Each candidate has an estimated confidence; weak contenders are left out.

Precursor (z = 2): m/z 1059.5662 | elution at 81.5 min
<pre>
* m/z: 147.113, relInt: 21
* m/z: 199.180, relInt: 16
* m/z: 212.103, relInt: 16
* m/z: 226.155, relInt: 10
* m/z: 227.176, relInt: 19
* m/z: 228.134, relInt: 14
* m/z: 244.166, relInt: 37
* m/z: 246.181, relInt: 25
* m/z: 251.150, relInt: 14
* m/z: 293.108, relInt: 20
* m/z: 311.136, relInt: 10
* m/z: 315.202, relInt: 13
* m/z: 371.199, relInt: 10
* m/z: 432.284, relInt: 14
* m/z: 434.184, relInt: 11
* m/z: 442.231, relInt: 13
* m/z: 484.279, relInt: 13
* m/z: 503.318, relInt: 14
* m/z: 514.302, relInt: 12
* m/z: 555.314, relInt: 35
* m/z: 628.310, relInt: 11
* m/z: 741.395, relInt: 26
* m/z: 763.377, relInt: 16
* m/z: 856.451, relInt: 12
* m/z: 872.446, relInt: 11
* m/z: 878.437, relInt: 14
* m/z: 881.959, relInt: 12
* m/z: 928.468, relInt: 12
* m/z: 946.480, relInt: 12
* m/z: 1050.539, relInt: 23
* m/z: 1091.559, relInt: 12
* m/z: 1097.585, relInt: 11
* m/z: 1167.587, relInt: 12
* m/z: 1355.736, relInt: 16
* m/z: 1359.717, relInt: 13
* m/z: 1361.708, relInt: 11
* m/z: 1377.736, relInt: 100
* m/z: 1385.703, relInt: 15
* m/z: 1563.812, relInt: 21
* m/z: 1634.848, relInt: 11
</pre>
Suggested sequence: LLEQAWPLSEAQVQASVVK, carrying a sodium ion in place of a proton (+21.982 Da) at an undetermined site
Probability correct: 90%
From protein: Treacle protein (Tcof1, O08784) | Location: 1143-1161 | Species: Mus musculus | Observed mass: 2117.118 Da
Fragment ions:
<pre>
* m/z: 147.113, relInt: 21, id: y1
* m/z: 199.180, relInt: 16, id: a2
* m/z: 212.103, relInt: 16, id: n/a
* m/z: 226.155, relInt: 10, id: n/a
* m/z: 227.176, relInt: 19, id: b2
* m/z: 228.134, relInt: 14, id: int(QV)
* m/z: 244.166, relInt: 37, id: n/a
* m/z: 246.181, relInt: 25, id: y2
* m/z: 251.150, relInt: 14, id: n/a
* m/z: 293.108, relInt: 20, id: n/a
* m/z: 311.136, relInt: 10, id: n/a
* m/z: 315.202, relInt: 13, id: n/a
* m/z: 371.199, relInt: 10, id: n/a
* m/z: 432.284, relInt: 14, id: y4
* m/z: 434.184, relInt: 11, id: n/a
* m/z: 442.231, relInt: 13, id: int(LEQA)
* m/z: 484.279, relInt: 13, id: b4
* m/z: 503.318, relInt: 14, id: y5
* m/z: 514.302, relInt: 12, id: n/a
* m/z: 555.314, relInt: 35, id: b5
* m/z: 628.310, relInt: 11, id: n/a
* m/z: 741.395, relInt: 26, id: b6
* m/z: 763.377, relInt: 16, id: n/a
* m/z: 856.451, relInt: 12, id: n/a
* m/z: 872.446, relInt: 11, id: n/a
* m/z: 878.437, relInt: 14, id: n/a
* m/z: 881.959, relInt: 12, id: y16 2+
* m/z: 928.468, relInt: 12, id: n/a
* m/z: 946.480, relInt: 12, id: y17 2+
* m/z: 1050.539, relInt: 23, id: n/a
* m/z: 1091.559, relInt: 12, id: n/a
* m/z: 1097.585, relInt: 11, id: n/a
* m/z: 1167.587, relInt: 12, id: y11
* m/z: 1355.736, relInt: 16, id: n/a
* m/z: 1359.717, relInt: 13, id: y13-H2O
* m/z: 1361.708, relInt: 11, id: n/a
* m/z: 1377.736, relInt: 100, id: y13
* m/z: 1385.703, relInt: 15, id: n/a
* m/z: 1563.812, relInt: 21, id: y14
* m/z: 1634.848, relInt: 11, id: y15
</pre>

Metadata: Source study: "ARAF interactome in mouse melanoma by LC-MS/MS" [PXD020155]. Sample source (organism): Mus musculus. Recorded for this sample: strain: NRAS-mutated mouse melanoma cells; material: cultured melanoma cells; medium: HAM F-12 with 10% fetal bovine serum; extract: anti-ARAF immunoprecipitation, on-bead tryptic digest. Protease for the digest: trypsin. Which instrument and fragmentation? Q Exactive HF-X and HCD.